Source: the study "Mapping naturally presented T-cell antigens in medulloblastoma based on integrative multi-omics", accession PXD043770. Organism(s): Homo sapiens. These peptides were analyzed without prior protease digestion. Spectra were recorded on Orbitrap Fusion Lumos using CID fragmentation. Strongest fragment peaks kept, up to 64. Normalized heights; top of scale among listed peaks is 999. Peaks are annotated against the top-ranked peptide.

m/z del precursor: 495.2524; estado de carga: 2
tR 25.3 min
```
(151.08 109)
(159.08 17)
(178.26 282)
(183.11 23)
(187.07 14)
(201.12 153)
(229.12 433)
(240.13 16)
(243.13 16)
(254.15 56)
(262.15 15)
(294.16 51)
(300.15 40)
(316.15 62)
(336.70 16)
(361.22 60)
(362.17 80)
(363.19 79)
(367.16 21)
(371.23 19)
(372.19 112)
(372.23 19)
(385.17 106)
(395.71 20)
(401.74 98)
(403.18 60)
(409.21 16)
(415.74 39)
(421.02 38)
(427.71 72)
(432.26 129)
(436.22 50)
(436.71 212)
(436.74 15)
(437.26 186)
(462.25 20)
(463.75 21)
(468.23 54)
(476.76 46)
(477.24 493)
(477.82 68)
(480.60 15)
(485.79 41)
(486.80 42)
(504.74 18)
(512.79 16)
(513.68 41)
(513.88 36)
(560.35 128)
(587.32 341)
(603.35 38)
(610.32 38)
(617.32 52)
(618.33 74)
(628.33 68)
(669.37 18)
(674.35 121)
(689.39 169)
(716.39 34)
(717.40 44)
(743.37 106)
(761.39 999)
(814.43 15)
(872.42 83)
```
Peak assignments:
m/z 362.17: y3
m/z 587.32: y5
m/z 294.16: y5(2+)
m/z 674.35: y6
m/z 761.39: y7
m/z 229.12: b2
m/z 316.15: b3
m/z 403.18: b4
m/z 628.33: b6
m/z 872.42: b8
m/z 436.71: b8(2+)
m/z 743.37: y7-H2O
m/z 372.19: y7-H2O(2+)
m/z 385.17: b4-H2O
m/z 610.32: b6-H2O
m/z 427.71: b8-H2O(2+)
m/z 201.12: a2
What it could be:
1. VESSPKPM(ox)V | firm
Error: +0.3 ppm | Intensity explained: 52% | Cleavages seen: 5 of 8 | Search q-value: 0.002 | Organism: Homo sapiens
Another precursor seems to contribute: DAIEKAVSR (2+, m/z 494.77): b2 187.07, y2 262.15, b3 300.15, y3 361.22, y4 432.26, y5 560.35, y6 689.39, b8 814.43